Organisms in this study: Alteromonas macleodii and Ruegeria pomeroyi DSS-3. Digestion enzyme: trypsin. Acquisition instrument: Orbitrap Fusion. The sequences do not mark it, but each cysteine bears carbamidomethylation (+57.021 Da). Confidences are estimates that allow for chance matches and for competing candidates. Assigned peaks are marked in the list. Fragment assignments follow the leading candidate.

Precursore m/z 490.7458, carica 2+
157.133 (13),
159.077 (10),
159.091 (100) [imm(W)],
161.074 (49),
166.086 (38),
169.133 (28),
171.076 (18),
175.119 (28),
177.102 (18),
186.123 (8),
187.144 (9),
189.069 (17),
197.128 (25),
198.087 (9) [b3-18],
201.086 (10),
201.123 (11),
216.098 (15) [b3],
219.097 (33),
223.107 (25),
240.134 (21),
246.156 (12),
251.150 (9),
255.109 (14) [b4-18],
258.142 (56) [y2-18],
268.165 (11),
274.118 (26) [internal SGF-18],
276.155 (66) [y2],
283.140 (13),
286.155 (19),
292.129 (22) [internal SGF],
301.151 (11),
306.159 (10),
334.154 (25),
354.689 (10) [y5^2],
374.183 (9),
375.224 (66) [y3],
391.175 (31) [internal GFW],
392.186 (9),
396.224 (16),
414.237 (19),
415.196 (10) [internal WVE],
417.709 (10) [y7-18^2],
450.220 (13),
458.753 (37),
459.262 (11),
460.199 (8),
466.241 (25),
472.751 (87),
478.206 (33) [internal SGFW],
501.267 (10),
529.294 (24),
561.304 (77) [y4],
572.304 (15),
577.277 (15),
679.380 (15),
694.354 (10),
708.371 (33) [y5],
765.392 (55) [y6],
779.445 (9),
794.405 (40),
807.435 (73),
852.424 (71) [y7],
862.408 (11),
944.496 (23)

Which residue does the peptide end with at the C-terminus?
K (lysine).

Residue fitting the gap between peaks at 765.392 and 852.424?
A difference of 87.032 is observed; it matches serine (S), residue mass 87.032.

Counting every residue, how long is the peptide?
The peptide is 9 residues long.

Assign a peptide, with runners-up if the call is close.
  GASGFWVEK (near certain, 99%)